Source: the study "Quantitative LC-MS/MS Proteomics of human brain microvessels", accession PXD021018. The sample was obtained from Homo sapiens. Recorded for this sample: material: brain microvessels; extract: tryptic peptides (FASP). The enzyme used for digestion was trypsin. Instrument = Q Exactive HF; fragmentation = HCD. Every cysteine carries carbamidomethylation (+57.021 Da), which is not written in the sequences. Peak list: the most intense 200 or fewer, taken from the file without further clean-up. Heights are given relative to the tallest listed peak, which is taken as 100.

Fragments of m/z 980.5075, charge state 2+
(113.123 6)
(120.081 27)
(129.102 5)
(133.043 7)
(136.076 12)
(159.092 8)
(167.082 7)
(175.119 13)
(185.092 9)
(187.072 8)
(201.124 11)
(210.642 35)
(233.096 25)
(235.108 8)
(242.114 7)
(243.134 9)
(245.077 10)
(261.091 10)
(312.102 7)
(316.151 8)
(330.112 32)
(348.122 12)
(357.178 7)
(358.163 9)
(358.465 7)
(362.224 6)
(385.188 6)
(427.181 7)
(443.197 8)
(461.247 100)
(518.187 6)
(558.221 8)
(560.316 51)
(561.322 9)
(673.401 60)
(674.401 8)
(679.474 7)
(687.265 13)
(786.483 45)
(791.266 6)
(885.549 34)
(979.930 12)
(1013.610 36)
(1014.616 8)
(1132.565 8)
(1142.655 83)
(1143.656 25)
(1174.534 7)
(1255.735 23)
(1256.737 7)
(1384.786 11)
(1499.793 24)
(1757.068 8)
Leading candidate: EMSLDEIEQVILVGGATR, 99%
Modified residues: none; Molecular formula: C83H142N22O30S; Monoisotopic mass: 1958.9983 Da; Mass error: +1.1 ppm; Intensity explained: 74%; Backbone bonds with an ion: 12 of 17; From protein: Hypoxia up-regulated protein 1 (HYOU1, Q9Y4L1); Protein positions: 371-388; Taxon: Homo sapiens; Order not shown by the fragments: E1-M2, L4-D5, G14-T17
Ions assigned:
175.119	y1
461.247	y5
560.316	y6
673.401	y7
786.483	y8
885.549	y9
1013.610	y10
1142.655	y11
1255.735	y12
1384.786	y13
261.091	b2
348.122	b3
1174.534	b10
330.112	b3-H2O
443.197	b4-H2O
558.221	b5-H2O
687.265	b6-H2O
233.096	a2
201.124	internal-SL
243.134	internal-EI
245.077	internal-DE
316.151	internal-SLD
357.178	internal-EQV
358.163	internal-LDE
561.322	y6 M+1
674.401	y7 M+1
1014.616	y10 M+1
1143.656	y11 M+1
1256.737	y12 M+1